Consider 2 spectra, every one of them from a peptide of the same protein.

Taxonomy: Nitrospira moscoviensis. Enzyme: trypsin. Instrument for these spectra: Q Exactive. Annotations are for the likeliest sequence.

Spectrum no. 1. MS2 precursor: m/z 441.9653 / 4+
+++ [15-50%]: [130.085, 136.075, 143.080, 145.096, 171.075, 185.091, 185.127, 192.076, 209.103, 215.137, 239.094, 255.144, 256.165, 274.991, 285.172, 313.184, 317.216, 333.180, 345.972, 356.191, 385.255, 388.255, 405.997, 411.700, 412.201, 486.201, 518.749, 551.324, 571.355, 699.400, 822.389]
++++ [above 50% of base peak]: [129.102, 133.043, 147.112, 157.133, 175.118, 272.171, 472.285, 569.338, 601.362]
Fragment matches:
m/z 175.118: y1 +R
m/z 272.171: y2 +P
m/z 385.255: y3 +I
m/z 472.285: y4 +S
m/z 569.338: y5 +P
m/z 285.172: y5 2+
m/z 209.103: b2 +AH
m/z 822.389: b7
m/z 411.700: b7 2+
m/z 518.749: b9 2+ +VD
m/z 255.144: y2-NH3
m/z 551.324: y5-H2O
m/z 185.091: PS internal
m/z 486.201: PC[Carbamidomethyl]VE internal
m/z 133.043: imm(C(cam))
m/z 412.201: b7 2+ isotope
Peptide call: AHKPC[Carbamidomethyl]VEVDC[Carbamidomethyl]PSIPR, probability 99%

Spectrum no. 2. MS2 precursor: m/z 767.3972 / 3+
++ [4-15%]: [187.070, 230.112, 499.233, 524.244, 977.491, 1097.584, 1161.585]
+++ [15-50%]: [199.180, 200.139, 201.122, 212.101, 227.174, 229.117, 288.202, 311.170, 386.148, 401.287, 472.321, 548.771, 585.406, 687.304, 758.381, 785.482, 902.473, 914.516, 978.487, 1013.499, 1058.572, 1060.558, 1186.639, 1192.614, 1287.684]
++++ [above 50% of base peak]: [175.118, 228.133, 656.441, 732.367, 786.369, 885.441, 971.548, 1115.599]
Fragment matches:
m/z 175.118: y1 +R
m/z 288.202: y2 +L
m/z 401.287: y3 +L
m/z 472.321: y4 +A
m/z 585.406: y5 +L
m/z 656.441: y6 +A
m/z 785.482: y7 +E
m/z 914.516: y8 +E
m/z 971.548: y9 +G
m/z 1058.572: y10 +S
m/z 1115.599: y11 +G
m/z 1186.639: y12 +A
m/z 1287.684: y13 +T
m/z 524.244: b5
m/z 687.304: b6 +Y
m/z 786.369: b7 +V
m/z 885.441: b8 +V
m/z 1013.499: b9 +Q
m/z 1097.584: y11-H2O
m/z 977.491: y19-NH3 2+
m/z 548.771: b10-H2O 2+
m/z 758.381: a7
m/z 187.070: GE internal
m/z 199.180: LL-CO internal
m/z 200.139: VQ-CO internal
m/z 212.101: QT-H2O internal
m/z 227.174: LL internal
m/z 228.133: VQ internal
m/z 230.112: QT internal
Peptide call: LTDHGYVVQTAGSGEEALALLR, probability 99%

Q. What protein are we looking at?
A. Sigma-54 dependent transcriptional regulator (NITMOv2_3257, A0A0K2GG98).

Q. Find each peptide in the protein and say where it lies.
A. LTDHGYVVQTAGSGEEALALLR (22-43), AHKPCVEVDCPSIPR (192-206).

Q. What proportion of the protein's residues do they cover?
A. Coverage 8% (37/467 residues).